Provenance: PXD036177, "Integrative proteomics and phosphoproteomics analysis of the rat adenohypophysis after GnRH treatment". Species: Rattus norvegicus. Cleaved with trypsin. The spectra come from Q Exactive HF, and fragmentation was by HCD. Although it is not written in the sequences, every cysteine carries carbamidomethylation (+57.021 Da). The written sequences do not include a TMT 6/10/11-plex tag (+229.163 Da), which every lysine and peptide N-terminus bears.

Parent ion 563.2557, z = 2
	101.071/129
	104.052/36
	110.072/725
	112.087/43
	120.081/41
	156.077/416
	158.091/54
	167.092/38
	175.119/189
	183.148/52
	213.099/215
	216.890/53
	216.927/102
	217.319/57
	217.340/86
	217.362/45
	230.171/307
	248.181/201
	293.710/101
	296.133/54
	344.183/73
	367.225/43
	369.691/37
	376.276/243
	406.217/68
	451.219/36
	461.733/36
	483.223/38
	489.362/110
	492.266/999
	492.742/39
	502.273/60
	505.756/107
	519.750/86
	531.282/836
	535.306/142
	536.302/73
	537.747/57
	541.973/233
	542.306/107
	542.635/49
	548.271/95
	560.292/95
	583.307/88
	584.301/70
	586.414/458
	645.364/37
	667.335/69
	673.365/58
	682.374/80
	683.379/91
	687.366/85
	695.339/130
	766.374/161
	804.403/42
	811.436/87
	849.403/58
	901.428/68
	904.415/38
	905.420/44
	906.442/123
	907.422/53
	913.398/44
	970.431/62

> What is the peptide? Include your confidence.
SCAFAM(ox)GH, very high, 99%

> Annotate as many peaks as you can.
104.052 immonium M, 110.072 immonium H, 120.081 immonium F, 156.077 y1, 213.099 y2, 230.171 cleaved tag, 296.133 y3-CH4SO, 548.271 b3, 695.339 b4, 766.374 b5, 970.431 b7

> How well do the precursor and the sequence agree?
The m/z should be 563.2546 in theory, so the error is +2.0 ppm.

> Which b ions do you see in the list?
b3, b4, b5 and b7.

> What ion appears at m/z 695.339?
Assignment for m/z 695.339: b4, i.e. the first 4 residues (SCAF), charge 1+.